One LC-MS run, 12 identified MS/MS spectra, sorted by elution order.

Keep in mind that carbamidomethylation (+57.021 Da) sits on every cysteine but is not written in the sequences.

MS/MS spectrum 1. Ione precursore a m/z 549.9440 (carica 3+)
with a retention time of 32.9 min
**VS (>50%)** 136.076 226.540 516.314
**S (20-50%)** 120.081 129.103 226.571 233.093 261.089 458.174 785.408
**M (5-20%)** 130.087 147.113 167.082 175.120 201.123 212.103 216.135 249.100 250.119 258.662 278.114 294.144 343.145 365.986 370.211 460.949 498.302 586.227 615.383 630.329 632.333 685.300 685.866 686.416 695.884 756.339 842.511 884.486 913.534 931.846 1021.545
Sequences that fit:
#1 YNPGGMDAGVAVPGSKK (good, 90%)
Peak labels:
ion	m/z
y1 +K	147.113
y5	516.314
y5++	258.662
y6 +V	615.383
y7 +A	686.416
y9 +GV	842.511
b2 +YN	278.114
y1-H2O	129.103
y1-NH3	130.087
y5-H2O	498.302
b2-NH3	261.089
a2	250.119
NP internal	212.103
SK internal	216.135
PGGM internal	343.145
PGSK internal	370.211
Imm-Y	136.076

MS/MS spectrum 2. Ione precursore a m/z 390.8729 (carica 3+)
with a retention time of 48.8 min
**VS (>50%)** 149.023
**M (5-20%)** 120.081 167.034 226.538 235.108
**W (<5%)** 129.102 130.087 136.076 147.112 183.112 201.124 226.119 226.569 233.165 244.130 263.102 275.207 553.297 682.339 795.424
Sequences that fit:
#1 LDFLEYDKK (good, 90%)
Peak labels:
ion	m/z
y1 +K	147.112
y2 +K	275.207
y4 +YD	553.297
y5 +E	682.339
y6 +L	795.424
y1-H2O	129.102
y1-NH3	130.087
a2	201.124
Imm-F	120.081
Imm-Y	136.076

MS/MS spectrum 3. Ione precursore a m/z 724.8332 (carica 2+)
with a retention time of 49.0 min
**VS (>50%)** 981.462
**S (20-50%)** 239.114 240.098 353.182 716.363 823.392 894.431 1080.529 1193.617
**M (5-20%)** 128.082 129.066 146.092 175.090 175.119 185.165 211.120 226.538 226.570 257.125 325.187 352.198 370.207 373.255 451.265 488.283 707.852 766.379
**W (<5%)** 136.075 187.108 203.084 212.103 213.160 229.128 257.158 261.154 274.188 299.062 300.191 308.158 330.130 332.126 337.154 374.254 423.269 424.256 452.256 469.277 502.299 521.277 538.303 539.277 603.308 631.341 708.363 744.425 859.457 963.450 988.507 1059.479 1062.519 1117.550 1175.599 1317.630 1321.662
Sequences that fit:
#1 MAEEEDLEGALNK (good, 90%)
Peak labels:
ion	m/z
y2 +NK	261.154
y5 +GAL	502.299
y6 +E	631.341
y7 +L	744.425
y8 +D	859.457
y9 +E	988.507
y10 +E	1117.550
y12 +AE	1317.630
b2 +MA	203.084
b3 +E	332.126
a2	175.090
Probable second peptide in the scan: QQLVSAGYDDVVR/2 at m/z 725.37, with y1 175.119, b2 257.125, y2 274.188, b3 370.207, y3 373.255, b4 469.277, y4 488.283, y5 603.308, y6 766.379, y7 823.392, y8 894.431, y9 981.462, y10 1080.529, y11 1193.617

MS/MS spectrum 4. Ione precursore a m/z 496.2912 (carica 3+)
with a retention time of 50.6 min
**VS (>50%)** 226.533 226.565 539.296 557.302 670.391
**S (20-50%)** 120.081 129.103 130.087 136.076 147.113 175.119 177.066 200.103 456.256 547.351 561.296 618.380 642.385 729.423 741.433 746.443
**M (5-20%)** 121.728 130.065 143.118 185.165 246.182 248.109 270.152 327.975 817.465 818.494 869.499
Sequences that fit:
#1 RGELTLAQATSIVK (firm, 99%)
Peak labels:
ion	m/z
y1 +K	147.113
y2 +V	246.182
y5 +TSI	547.351
y6 +A	618.380
y7 +Q	746.443
y8 +A	817.465
b4	456.256
b5 +T	557.302
b6 +L	670.391
b7 +A	741.433
b8 +Q	869.499
y1-H2O	129.103
y1-NH3	130.087
y7-NH3	729.423
b5-H2O	539.296
b5-H2O++	270.152
AQ internal	200.103

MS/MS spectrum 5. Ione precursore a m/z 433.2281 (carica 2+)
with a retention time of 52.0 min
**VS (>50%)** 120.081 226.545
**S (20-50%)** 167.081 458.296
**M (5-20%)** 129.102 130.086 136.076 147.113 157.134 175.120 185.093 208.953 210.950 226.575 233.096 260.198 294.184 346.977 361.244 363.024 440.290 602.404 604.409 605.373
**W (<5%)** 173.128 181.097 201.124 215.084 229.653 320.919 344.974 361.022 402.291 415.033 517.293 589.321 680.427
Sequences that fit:
#1 EMFPTLK (firm, 99%)
Peak labels:
ion	m/z
y1 +K	147.113
y2 +L	260.198
y3 +T	361.244
y4 +P	458.296
y4++	229.653
y5 +F	605.373
y1-H2O	129.102
y1-NH3	130.086
y4-H2O	440.290
y5-H2O++	294.184
a2	233.096
Imm-F	120.081

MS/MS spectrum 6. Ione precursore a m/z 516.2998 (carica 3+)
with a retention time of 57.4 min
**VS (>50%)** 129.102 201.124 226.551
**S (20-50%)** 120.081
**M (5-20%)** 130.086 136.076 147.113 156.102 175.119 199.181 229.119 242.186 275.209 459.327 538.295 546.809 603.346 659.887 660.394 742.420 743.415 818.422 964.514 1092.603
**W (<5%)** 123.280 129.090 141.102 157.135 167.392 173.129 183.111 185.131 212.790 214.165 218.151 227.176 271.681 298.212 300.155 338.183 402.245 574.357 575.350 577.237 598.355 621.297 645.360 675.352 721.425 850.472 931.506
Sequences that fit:
#1 DILLKNEFDALKK (firm, 99%)
Peak labels:
ion	m/z
y1 +K	147.113
y2 +K	275.209
y4 +AL	459.327
y5 +D	574.357
y6 +F	721.425
y7 +E	850.472
y8 +N	964.514
y9 +K	1092.603
y9++	546.809
y10++ +L	603.346
y11++ +L	659.887
b2 +DI	229.119
y1-H2O	129.102
y1-NH3	130.086
y9-NH3++	538.295
a2	201.124
IL-CO internal	199.181
IL internal	227.176
LK internal	242.186
DAL internal	300.155
Imm-F	120.081
y11++ isotope	660.394

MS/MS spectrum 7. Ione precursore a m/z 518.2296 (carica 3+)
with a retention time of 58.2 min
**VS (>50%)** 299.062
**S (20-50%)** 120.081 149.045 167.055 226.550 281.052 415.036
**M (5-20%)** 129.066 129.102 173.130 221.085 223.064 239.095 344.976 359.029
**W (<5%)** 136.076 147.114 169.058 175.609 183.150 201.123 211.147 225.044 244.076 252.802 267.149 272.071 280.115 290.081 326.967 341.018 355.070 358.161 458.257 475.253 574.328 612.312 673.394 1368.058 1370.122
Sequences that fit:
#1 ECFFEDLHVNDK (good, 90%)
Peak labels:
ion	m/z
y1 +K	147.114
y4 +VND	475.253
y5 +H	612.312
b2 +EC	290.081
y1-H2O	129.102
b2-H2O	272.071
Imm-F	120.081

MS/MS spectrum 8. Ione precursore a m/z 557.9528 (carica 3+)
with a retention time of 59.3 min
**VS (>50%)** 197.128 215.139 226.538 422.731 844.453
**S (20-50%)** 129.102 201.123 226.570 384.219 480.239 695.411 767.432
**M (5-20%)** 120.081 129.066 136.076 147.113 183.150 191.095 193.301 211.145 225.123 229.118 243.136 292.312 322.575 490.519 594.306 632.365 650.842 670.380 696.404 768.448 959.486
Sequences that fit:
#1 EIELDIDPDDKITR (good, 90%)
Peak labels:
ion	m/z
y5	632.365
y7 +PD	844.453
y7++	422.731
y8 +D	959.486
y8++	480.239
y10++ +DI	594.306
y11++ +L	650.842
b2 +EI	243.136
b2-H2O	225.123
a2	215.139

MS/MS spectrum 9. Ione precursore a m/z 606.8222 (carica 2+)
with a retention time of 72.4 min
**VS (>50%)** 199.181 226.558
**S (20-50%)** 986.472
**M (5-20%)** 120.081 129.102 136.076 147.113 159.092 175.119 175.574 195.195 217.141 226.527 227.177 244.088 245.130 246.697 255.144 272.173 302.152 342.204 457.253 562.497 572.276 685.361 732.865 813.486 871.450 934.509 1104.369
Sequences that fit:
#1 LIDWLDANPR (firm, 99%)
Peak labels:
ion	m/z
y1 +R	175.119
y2 +P	272.173
y4 +AN	457.253
y5 +D	572.276
y6 +L	685.361
y7 +W	871.450
y8 +D	986.472
b2 +LI	227.177
b3 +D	342.204
y2-NH3	255.144
a2	199.181
Imm-W	159.092

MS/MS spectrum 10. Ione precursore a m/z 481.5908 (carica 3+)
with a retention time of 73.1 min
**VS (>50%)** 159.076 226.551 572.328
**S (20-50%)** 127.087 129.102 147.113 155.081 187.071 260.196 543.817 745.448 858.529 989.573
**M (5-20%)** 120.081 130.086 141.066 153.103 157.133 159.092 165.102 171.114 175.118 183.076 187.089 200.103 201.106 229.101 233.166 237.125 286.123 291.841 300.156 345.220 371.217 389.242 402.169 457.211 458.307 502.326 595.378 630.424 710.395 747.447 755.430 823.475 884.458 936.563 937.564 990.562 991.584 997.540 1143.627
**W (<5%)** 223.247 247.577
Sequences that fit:
#1 AQFCLLDHLGIR (good, 90%)
Peak labels:
ion	m/z
y1 +R	175.118
y3 +GI	345.220
y4 +L	458.307
y6 +DH	710.395
y7 +L	823.475
y8 +L	936.563
b2 +AQ	200.103
b2-NH3	183.076
Imm-F	120.081
y8 isotope	937.564
Probable second peptide in the scan: DAIGPMLDKLEIK/3 at m/z 481.60, with y1 147.113, b2 187.071, y2 260.196, b3 300.156, y3 389.242, y4 502.326, y6 745.448, y7 858.529, y8 989.573

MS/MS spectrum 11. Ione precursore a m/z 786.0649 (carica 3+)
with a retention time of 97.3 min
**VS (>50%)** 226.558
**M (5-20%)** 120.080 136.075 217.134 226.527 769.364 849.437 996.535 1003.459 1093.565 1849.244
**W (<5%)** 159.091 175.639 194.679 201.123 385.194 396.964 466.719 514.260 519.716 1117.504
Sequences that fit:
#1 HYPANSVYALFPFFTPEVTR (good, 90%)
Peak labels:
ion	m/z
y7	849.437
y9 +PF	1093.565
b7	769.364
b8++ +Y	466.719
b9 +A	1003.459
Imm-F	120.080
Imm-Y	136.075

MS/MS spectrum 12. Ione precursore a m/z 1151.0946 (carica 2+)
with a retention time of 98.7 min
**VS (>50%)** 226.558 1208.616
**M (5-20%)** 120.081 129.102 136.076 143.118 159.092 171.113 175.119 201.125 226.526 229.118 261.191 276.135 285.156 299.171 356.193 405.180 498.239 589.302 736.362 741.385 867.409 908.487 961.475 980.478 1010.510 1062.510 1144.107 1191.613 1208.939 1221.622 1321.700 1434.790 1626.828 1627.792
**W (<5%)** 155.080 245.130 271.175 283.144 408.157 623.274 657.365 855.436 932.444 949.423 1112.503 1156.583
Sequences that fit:
#1 LAFQEFMLLPTGASSFTEALK (good, 90%)
Peak labels:
ion	m/z
y10	1010.510
y12 +PT	1208.616
y13 +L	1321.700
y14 +L	1434.790
b5	589.302
b6 +F	736.362
b7 +M	867.409
b8 +L	980.478
y1-H2O	129.102
FQE internal	405.180
EFM internal	408.157
Imm-F	120.081

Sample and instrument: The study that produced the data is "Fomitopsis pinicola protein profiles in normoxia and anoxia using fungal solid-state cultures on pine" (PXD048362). The origin of the sample is Fomitopsis pinicola. The protease used was trypsin. Mass spectrometer: Orbitrap Exploris 480.